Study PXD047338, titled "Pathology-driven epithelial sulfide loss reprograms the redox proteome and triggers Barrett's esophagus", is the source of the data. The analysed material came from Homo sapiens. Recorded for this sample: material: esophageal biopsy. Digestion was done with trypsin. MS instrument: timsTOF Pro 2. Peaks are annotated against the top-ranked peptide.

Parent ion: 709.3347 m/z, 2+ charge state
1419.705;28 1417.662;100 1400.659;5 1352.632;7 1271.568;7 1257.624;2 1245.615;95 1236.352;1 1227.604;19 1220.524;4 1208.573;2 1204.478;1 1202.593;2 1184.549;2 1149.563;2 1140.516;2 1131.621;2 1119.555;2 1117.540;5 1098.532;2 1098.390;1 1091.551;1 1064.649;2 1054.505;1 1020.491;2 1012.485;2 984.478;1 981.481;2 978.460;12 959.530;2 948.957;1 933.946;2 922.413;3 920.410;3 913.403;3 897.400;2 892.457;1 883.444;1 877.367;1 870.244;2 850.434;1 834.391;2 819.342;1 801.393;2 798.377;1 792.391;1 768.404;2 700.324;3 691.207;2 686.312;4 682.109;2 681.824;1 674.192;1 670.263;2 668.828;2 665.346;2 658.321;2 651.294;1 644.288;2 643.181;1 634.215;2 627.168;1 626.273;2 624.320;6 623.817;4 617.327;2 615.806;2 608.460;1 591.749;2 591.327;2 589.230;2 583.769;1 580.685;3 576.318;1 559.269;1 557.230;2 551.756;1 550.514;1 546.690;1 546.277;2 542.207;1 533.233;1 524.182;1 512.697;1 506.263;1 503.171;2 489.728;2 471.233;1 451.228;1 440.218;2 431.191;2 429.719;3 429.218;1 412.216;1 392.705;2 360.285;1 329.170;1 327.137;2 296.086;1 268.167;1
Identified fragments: 792.391 [y6]; 978.460 [y8 +GE]; 489.728 [y8²⁺]; 1091.551 [y9 +L]; 546.277 [y9²⁺]; 1245.615 [y11 +PG]; 440.218 [b5]; 626.273 [b7 +GE]; 897.400 [b9 +RD]; 1184.549 [b11 +WT]; 1271.568 [b12 +S]; 1227.604 [y11-H2O]; 533.233 [b10-H2O²⁺]; 583.769 [b11-H2O²⁺]; 412.216 [a5]; 700.324 [p-H2O²⁺]; 1417.662 [p]; 268.167 [PGL internal]
Putative IDs:
1. GDPGLGERDWTSK (prob. 99%)
PTMs: none
Molecular formula: C60H92N18O22
Error: -6.0 ppm
Explained intensity: 58%
Backbone bonds with an ion: 7 of 12
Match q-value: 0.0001
Neutral mass: 1416.655 Da